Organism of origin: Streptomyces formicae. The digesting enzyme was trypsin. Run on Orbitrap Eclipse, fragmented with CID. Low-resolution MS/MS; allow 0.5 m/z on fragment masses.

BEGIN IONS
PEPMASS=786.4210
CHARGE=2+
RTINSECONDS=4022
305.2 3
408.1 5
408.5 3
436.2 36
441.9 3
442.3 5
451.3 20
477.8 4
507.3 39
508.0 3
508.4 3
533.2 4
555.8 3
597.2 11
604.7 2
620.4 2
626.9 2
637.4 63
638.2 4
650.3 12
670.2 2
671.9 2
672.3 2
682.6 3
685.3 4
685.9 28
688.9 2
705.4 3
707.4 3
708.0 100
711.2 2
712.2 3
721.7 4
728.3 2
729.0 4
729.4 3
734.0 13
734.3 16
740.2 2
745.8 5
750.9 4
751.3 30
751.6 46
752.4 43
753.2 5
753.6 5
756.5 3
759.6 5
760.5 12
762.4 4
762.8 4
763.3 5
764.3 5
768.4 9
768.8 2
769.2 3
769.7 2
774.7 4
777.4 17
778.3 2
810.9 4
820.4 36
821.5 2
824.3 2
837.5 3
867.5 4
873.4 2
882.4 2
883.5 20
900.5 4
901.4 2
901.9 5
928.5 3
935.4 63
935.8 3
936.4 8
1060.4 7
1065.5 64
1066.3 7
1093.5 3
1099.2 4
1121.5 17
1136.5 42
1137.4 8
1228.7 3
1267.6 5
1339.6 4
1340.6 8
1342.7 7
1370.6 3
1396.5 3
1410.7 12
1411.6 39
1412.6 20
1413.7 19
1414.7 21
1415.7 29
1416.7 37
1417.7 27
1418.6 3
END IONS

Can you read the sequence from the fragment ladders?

The precursor's neutral mass is 1570.827 Da, given m/z 786.4210 and charge 2+.

y ions, from the C-terminus, starting at water plus a proton (19.018):
y1 451.3: +432.3 = K(+304.21)
y2 637.4: +186.1 = W
y3 752.4: +115.0 = D
y4 867.5: +115.1 = D
y6 1065.5: +198.0 = possibly P + T, or V + V (order not shown)
y7 1136.5: +71.0 = A
Step from the final y ion to the whole peptide (MH+): 435.3 = M with the terminal +304.21

The b-ion series, read from the N-terminus, with a start of 1.007 (one proton):
b1 436.2: +435.2 = M with the terminal +304.21
b2 507.3: +71.1 = A
b4 705.4: +198.1 = possibly P + T, or V + V (order not shown)
b5 820.4: +115.0 = D
b6 935.4: +115.0 = D
b7 1121.5: +186.1 = W
Step from the final b ion to the whole peptide (MH+ - H2O): 432.3 = K(+304.21)

Together the steps give (+304.21)-MA<198.1>DDWK(+304.21), with each open stretch written as its mass.

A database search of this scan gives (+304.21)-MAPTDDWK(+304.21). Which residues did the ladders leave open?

198.1 = PT (calculated 198.100)
Calculated mass 1570.831 Da; observed 1570.827 Da.

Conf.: high
Interpreted peaks:
451.3 → y1
637.4 → y2
752.4 → y3
867.5 → y4
1065.5 → y6
1136.5 → y7
436.2 → b1
507.3 → b2
705.4 → b4
820.4 → b5
935.4 → b6
1121.5 → b7
620.4 → y2-NH3
734.3 → y3-H2O
408.1 → a1
1093.5 → a7
777.4 → parent-H2O^2+
638.2 → y2 isotope
821.5 → b5 isotope
1066.3 → y6 isotope
1137.4 → y7 isotope